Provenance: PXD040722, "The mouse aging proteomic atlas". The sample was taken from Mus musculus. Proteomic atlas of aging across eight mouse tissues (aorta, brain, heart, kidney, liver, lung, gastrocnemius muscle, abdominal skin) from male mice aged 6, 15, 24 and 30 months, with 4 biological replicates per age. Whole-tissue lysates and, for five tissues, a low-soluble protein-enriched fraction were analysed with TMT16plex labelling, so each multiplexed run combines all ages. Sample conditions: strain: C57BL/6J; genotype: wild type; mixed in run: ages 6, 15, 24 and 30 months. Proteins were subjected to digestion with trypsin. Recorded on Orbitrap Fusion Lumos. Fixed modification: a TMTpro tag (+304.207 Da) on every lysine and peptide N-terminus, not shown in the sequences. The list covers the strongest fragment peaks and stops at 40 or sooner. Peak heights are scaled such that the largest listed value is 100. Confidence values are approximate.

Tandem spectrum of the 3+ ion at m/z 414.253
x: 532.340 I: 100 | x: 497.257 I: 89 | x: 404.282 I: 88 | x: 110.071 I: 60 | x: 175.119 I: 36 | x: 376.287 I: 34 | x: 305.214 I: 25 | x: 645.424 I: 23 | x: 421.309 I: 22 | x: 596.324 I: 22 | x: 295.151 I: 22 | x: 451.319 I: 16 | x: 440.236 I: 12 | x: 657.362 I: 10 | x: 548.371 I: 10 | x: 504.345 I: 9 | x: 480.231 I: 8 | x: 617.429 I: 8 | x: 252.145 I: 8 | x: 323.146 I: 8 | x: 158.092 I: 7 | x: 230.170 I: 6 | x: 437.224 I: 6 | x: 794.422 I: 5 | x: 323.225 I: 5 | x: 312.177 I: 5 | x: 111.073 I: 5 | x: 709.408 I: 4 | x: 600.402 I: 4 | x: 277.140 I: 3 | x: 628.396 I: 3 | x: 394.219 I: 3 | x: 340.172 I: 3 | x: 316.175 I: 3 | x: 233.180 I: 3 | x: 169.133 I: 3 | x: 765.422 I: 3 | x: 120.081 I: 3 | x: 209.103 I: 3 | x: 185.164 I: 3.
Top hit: VQLVGGAHR
Assignment confidence: confident, 99%
Next best: none in contention
Chemical formula: C48[13C]7H94N16[15N]2O14 | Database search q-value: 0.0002 | Taxon: Mus musculus | Neutral mass: 1239.737 Da | Residues the ladder does not order: G6-A7
Peak labels:
  175.119 y1 +R
  312.177 y2 +H
  440.236 y4 +GA
  497.257 y5 +G
  596.324 y6 +V
  709.408 y7 +L
  404.282 b1 +V
  532.340 b2 +Q
  645.424 b3 +L
  158.092 y1-NH3
  295.151 y2-NH3
  480.231 y5-NH3
  628.396 b3-NH3
  376.287 a1
  504.345 a2
  617.429 a3
  209.103 internal AH
  323.146 internal GGAH
  110.071 imm. H
  305.214 intact tag
  111.073 imm. H 13C